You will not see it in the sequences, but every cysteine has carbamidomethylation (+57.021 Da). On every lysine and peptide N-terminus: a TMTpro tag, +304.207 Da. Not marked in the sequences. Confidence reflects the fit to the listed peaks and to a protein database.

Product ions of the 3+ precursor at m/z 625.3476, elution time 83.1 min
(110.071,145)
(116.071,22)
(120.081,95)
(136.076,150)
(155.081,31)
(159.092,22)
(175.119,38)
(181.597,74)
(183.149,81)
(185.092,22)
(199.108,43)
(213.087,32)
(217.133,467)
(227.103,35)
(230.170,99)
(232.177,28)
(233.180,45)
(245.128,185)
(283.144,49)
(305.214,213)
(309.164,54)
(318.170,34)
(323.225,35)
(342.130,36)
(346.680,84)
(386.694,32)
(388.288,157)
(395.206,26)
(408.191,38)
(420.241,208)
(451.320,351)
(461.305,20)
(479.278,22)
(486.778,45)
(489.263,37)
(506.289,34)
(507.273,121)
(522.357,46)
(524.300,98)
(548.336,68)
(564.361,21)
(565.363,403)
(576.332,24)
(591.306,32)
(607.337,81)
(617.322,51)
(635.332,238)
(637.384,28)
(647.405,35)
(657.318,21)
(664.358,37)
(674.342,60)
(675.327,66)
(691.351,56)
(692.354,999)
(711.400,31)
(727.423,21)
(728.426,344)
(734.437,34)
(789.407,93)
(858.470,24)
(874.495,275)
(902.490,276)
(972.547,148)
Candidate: DSQGPLPFYNK - 99%
Molecular formula: C74[13C]14H134N16[15N]4O24; Calculated monoisotopic mass: 1873.0231 Da; Cleavages seen: 9 of 10; Protein match: Mitochondrial dicarboxylate carrier (Slc25a10, Q9QZD8); Residues: 91-101
Fragment matches:
(110.071,145) [?]
(116.071,22) [?]
(120.081,95) [Imm-F]
(136.076,150) [Imm-Y]
(155.081,31) [GP internal]
(159.092,22) [?]
(175.119,38) [?]
(181.597,74) [?]
(183.149,81) [?]
(185.092,22) [?]
(199.108,43) [?]
(213.087,32) [?]
(217.133,467) [PF-CO internal]
(227.103,35) [?]
(230.170,99) [?]
(232.177,28) [?]
(233.180,45) [?]
(245.128,185) [PF internal]
(283.144,49) [?]
(305.214,213) [tag ion]
(309.164,54) [?]
(318.170,34) [?]
(323.225,35) [?]
(342.130,36) [?]
(346.680,84) [?]
(386.694,32) [?]
(388.288,157) [?]
(395.206,26) [?]
(408.191,38) [PFY internal]
(420.241,208) [b1]
(451.320,351) [y1]
(461.305,20) [?]
(479.278,22) [a2]
(486.778,45) [y5++]
(489.263,37) [b2-H2O]
(506.289,34) [?]
(507.273,121) [b2]
(522.357,46) [?]
(524.300,98) [?]
(548.336,68) [y2-NH3]
(564.361,21) [?]
(565.363,403) [y2]
(576.332,24) [?]
(591.306,32) [?]
(607.337,81) [a3]
(617.322,51) [b3-H2O]
(635.332,238) [b3]
(637.384,28) [?]
(647.405,35) [?]
(657.318,21) [?]
(664.358,37) [a4]
(674.342,60) [b4-H2O]
(675.327,66) [b4-NH3]
(691.351,56) [?]
(692.354,999) [b4]
(711.400,31) [y3-NH3]
(727.423,21) [?]
(728.426,344) [y3]
(734.437,34) [?]
(789.407,93) [b5]
(858.470,24) [y4-NH3]
(874.495,275) [a6]
(902.490,276) [b6]
(972.547,148) [y5]

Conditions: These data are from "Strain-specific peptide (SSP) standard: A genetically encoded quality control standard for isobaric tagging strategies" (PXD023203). Sample source (organism): Mus musculus. Sample conditions: material: liver; mixed channels: liver from 8 mouse strains (129S1/SvImJ, A/J, C57BL/6J, CAST/EiJ, NOD/ShiLtJ, NZO/HlLtJ, PWK/PhJ, WSB/EiJ). Enzyme: trypsin. These are HCD spectra acquired on Orbitrap Eclipse.